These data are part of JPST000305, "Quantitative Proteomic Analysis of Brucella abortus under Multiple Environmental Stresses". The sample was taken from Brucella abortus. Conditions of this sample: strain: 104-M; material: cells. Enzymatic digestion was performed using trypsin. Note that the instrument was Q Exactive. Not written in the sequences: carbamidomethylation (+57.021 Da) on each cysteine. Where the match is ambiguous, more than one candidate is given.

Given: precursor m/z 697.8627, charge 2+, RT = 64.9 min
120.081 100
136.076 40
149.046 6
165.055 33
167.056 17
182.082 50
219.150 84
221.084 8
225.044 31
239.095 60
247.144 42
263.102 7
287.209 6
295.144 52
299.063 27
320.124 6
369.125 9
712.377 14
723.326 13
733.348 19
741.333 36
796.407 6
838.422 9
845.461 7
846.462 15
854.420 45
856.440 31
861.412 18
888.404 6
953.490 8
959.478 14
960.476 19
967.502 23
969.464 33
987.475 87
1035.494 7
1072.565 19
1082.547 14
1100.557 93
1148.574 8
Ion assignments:
- y1, 182.082
- y10, 1035.494
- y11, 1148.574
- b2, 247.144
- b7, 712.377
- b9, 856.440
- b10, 987.475
- b11, 1100.557
- b9-H2O, 838.422
- b10-H2O, 969.464
- b11-H2O, 1082.547
- a2, 219.150
- a10, 959.478
- a11, 1072.565
- immonium F, 120.081
- immonium Y, 136.076
Putative peptide: FVLSAGHGSMLLY
Confidence: 0.99
Chemical formula: C65H99N15O17S
Calculated monoisotopic mass: 1393.7064 Da
Matched intensity: 57%
Backbone bonds with an ion: 7 of 12
From protein: Transketolase (tkt, Q57BF3)
Protein's organism: Brucella abortus
Precursor neutral mass: 1393.711 Da
Specificity: one end was not made by the enzyme
Residues the ladder does not order: F1-V2, S4-H7, G8-S9